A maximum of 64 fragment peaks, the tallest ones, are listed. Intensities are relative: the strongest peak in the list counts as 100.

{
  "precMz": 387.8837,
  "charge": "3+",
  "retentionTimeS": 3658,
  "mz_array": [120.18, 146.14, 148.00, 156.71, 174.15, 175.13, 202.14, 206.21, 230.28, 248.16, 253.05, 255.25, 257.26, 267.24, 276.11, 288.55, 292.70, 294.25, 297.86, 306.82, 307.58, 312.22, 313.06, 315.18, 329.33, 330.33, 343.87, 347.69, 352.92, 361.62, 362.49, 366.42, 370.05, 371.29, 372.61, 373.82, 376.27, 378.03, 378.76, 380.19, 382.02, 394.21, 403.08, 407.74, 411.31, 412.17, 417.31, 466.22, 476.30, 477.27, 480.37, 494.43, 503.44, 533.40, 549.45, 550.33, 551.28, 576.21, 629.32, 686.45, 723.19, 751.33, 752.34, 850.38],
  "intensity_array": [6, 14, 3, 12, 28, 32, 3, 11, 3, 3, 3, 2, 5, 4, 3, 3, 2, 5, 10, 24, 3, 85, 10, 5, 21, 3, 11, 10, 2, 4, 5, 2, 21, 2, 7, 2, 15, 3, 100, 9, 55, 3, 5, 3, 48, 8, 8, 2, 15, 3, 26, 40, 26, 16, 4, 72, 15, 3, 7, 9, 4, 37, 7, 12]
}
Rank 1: (tmt)-VFGW(diox)VHR, probability 0.90
Modifications: a TMT 6/10/11-plex tag on the N-terminus and dioxidation on W4
Precursor mass error: -0.1 ppm
Share of listed intensity explained: 49%
Bonds covered: 6 of 6
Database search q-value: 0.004
From protein: Asparagine--tRNA ligase, cytoplasmic (Nars1, Q8BP47)
Residues: 141-147
Taxon: Mus musculus
Peak labels: [(312.22, "y2"), (382.02, "prec-H2O^3+"), (411.31, "y3"), (494.43, "b6^2+"), (751.33, "b4"), (175.13, "y1"), (329.33, "b1"), (533.40, "b3"), (476.30, "b2"), (376.27, "b4^2+"), (156.71, "y2^2+"), (850.38, "b5"), (206.21, "y3^2+"), (343.87, "y5^2+"), (686.45, "y5"), (412.17, "y3 isotope"), (629.32, "y4"), (752.34, "b4 isotope"), (120.18, "F immonium"), (315.18, "y4^2+"), (477.27, "b2 isotope"), (394.21, "y3-NH3")]

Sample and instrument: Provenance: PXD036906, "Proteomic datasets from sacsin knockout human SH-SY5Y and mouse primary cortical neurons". Taxonomy: Mus musculus. The proteins were cleaved with trypsin. For these spectra the fragmentation method was CID. Low-resolution MS/MS; allow 0.5 m/z on fragment masses.